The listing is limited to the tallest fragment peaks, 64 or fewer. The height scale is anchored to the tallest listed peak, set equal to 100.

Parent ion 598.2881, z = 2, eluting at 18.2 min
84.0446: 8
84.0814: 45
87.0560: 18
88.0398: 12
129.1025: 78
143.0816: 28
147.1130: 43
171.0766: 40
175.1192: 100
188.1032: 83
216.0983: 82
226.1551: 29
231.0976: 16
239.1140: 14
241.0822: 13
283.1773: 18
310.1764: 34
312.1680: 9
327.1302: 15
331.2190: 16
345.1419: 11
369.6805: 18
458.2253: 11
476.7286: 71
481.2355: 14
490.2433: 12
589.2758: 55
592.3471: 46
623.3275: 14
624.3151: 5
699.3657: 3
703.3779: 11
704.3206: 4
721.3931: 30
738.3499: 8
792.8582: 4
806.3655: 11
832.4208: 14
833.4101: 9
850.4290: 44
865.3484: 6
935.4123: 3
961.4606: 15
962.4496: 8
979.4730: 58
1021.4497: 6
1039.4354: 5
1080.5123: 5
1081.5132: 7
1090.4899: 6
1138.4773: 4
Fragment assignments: 147.11 is y1 +K; 310.18 is y2 +Y; 592.35 is y5 +GPK; 721.39 is y6 +E; 850.43 is y7 +E; 979.47 is y8 +E; 490.24 is y8++; 1080.51 is y9 +T; 216.10 is b2 +NT; 345.14 is b3 +E; 129.10 is y1-H2O; 703.38 is y6-H2O; 832.42 is y7-H2O; 833.41 is y7-NH3; 961.46 is y8-H2O; 962.45 is y8-NH3; 481.24 is y8-H2O++; 327.13 is b3-H2O; 87.06 is a1; 188.10 is a2; 589.28 is parent-NH3++; 226.16 is internal PK; 231.10 is internal TE; 283.18 is internal GPK; 84.04 is imm(E-H2O); 84.08 is imm(K-NH3); 1081.51 is y9 isotope
Leading candidate: NTEEEGPKYK selected as M+1 [90%]; KDVDDYERR [5%]
Another sequence also explains some of the peaks.
Elemental formula: C51H79N13O20 | Backbone bonds with an ion: 7 of 9 | Neutral mass: 1194.562 Da (M+1 peak) | Residues the ladder does not order: G6-K8

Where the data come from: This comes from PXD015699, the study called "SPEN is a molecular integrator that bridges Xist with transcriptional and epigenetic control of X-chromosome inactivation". In terms of species, the sample is from Mus musculus. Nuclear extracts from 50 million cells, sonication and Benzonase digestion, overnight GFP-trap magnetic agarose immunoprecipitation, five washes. Conditions of this sample: material: nuclear extract; extract: GFP-trap immunoprecipitate. Protease used: trypsin. Instrument and fragmentation method: Q Exactive HF-X, HCD.